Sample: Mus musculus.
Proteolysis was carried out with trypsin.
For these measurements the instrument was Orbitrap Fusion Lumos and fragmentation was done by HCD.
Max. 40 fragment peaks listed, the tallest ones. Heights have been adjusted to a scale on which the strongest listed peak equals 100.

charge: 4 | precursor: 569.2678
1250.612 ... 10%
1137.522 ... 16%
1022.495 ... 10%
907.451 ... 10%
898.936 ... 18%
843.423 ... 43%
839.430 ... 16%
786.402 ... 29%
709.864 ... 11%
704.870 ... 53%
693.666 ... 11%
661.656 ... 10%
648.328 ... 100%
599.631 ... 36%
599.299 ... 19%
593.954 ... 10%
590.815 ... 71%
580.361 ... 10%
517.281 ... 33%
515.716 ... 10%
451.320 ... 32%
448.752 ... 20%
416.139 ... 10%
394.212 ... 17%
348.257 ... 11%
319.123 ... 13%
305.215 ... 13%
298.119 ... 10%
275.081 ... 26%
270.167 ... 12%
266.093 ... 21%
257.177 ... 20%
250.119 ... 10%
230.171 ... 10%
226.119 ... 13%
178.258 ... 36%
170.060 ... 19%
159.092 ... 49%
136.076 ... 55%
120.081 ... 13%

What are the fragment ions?
451.320  y1
580.361  y2
448.752  y4 2+
517.281  y5 2+
590.815  y6 2+
394.212  y6 3+
648.328  y7 2+
704.870  y8 2+
786.402  y9 2+
843.423  y10 2+
907.451  y11 2+
275.081  b2
898.936  y11-NH3 2+
1137.522  parent 2+
120.081  immonium F
136.076  immonium Y
159.092  immonium W
305.215  whole tag

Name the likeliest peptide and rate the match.
NC[Carbamidomethyl]WQNYLDFHRC[Carbamidomethyl]EK[TMTpro] (confidence 99%)

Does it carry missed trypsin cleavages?
The chain stayed uncut after R11, which makes 1.